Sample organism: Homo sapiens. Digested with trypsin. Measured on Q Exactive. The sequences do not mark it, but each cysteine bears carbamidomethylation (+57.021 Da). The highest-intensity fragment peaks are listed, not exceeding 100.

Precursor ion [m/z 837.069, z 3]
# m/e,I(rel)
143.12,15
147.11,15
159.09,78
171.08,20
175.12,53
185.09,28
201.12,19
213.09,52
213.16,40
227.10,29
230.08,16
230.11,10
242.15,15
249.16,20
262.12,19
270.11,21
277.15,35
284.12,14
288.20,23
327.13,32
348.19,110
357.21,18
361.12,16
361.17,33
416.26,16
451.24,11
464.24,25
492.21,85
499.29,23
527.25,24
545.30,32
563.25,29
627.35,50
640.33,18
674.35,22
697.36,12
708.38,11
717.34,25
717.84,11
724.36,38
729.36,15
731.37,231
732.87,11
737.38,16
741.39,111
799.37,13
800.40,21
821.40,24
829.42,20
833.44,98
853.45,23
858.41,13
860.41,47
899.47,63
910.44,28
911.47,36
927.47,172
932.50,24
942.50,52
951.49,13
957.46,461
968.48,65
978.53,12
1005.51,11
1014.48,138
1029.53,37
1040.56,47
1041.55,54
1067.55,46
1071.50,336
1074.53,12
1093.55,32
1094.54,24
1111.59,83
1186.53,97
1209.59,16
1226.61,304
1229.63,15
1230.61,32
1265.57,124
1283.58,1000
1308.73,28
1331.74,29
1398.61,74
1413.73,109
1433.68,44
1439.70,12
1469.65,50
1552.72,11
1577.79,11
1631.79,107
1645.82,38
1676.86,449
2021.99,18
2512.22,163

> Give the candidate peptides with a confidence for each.
KIDAAQNWLADPN[Deamidated]GGPEGEEQIR (almost certain)

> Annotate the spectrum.
m/z 159.09: immonium W
m/z 175.12: y1
m/z 185.09: DP-CO internal
m/z 213.09: DP internal
m/z 227.10: PE internal
m/z 230.08: N[Deamidated]GG internal
m/z 242.15: QI internal
m/z 270.11: PN[Deamidated]G internal
m/z 284.12: ADP internal
m/z 288.20: y2
m/z 327.13: PN[Deamidated]GG internal
m/z 357.21: b3
m/z 416.26: y3
m/z 464.24: b8^2+
m/z 499.29: b5
m/z 527.25: y10-H2O^2+
m/z 545.30: y4
m/z 627.35: b6
m/z 674.35: y5
m/z 724.36: b7-NH3
m/z 731.37: y6
m/z 741.39: b7
m/z 860.41: y7
m/z 899.47: a8
m/z 910.44: b8-NH3
m/z 927.47: b8
m/z 957.46: y8
m/z 1014.48: y9
m/z 1040.56: b9
m/z 1071.50: y10
m/z 1111.59: b10
m/z 1186.53: y11
m/z 1209.59: b11-NH3
m/z 1226.61: b11
m/z 1265.57: y12-H2O
m/z 1283.58: y12
m/z 1398.61: y13
m/z 1469.65: y14
m/z 1552.72: b15
m/z 1631.79: b16-H2O

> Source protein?
Vinculin (VCL, P18206), residues 387 to 409.

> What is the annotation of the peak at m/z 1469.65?
For m/z 1469.65, the assignment is y14: the last 14 residues (ADPNGGPEGEEQIR), charge 1+.

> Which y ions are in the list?
y1, y2, y3, y4, y5, y6, y7, y8, y9, y10, y11, y12, y13 and y14.

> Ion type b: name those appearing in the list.
b3, b5, b6, b7, b8, b9, b10, b11 and b15.